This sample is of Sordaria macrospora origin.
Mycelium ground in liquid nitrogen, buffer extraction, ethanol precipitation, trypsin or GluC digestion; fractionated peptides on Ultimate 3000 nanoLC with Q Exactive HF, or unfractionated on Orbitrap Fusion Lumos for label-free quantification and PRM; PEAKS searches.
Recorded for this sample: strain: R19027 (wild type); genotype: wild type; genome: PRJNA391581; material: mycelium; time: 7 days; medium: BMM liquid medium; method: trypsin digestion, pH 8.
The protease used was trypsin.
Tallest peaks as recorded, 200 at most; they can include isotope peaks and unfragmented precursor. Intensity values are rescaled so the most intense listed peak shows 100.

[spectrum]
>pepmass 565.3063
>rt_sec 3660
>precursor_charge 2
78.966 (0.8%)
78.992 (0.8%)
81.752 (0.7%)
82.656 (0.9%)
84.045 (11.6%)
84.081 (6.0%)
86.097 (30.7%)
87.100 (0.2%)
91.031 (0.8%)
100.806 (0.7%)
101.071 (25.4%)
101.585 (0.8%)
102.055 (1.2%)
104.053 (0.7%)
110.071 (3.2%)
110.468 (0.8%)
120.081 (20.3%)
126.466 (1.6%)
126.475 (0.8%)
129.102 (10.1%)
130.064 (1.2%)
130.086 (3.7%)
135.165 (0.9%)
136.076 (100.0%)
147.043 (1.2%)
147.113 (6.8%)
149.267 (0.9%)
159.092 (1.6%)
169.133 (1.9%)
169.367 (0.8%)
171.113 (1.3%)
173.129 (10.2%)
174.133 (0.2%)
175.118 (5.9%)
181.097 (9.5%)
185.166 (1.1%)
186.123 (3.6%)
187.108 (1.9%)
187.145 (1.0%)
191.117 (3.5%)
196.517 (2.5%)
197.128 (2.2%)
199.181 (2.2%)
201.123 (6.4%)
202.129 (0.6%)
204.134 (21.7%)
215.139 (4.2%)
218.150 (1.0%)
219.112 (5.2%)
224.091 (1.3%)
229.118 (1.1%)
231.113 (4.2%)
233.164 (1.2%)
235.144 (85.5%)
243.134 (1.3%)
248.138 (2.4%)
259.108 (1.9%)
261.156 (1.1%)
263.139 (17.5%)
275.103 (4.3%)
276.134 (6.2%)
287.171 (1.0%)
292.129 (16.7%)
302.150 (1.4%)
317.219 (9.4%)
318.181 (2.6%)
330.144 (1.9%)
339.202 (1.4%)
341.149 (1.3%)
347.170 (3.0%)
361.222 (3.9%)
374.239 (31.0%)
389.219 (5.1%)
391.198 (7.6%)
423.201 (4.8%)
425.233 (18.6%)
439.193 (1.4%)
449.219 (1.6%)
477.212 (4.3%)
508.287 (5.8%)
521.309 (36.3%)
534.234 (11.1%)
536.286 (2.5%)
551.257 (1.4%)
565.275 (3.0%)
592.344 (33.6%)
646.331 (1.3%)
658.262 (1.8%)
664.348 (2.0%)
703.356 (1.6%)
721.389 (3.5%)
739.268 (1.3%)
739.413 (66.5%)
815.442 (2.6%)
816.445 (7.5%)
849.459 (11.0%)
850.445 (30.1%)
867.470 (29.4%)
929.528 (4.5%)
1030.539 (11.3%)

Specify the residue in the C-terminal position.
Lysine (K).

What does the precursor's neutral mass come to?
The neutral mass is 1128.598 Da, from (m/z − 1.00728) × 2.

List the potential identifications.
VYQFAFGLGK
Estimated probability: 99%

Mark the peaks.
{"147.113": "y1+", "204.134": "y2+", "317.219": "y3+", "374.239": "y4+", "521.309": "y5+", "261.156": "y5++", "592.344": "y6+", "739.413": "y7+", "867.470": "y8+", "1030.539": "y9+", "263.139": "b2+", "391.198": "b3+", "129.102": "y1-H2O+", "130.086": "y1-NH3+", "186.123": "y2-H2O+", "187.108": "y2-NH3+", "850.445": "y8-NH3+", "235.144": "a2+", "171.113": "int(GL)", "191.117": "int(FA-CO)", "219.112": "int(FA)", "248.138": "int(QF-CO)", "276.134": "int(QF)", "292.129": "int(YQ)", "318.181": "int(FGL)", "347.170": "int(QFA)", "389.219": "int(AFGL)", "423.201": "int(FAFG)", "84.045": "imm. Q-NH3", "84.081": "imm. K-NH3", "86.097": "imm. L/I", "101.071": "imm. Q", "120.081": "imm. F", "136.076": "imm. Y", "87.100": "imm. L/I M+1"}

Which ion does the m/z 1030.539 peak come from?
What appears at m/z 1030.539 is y9+, namely the last 9 residues (YQFAFGLGK), charge 1+.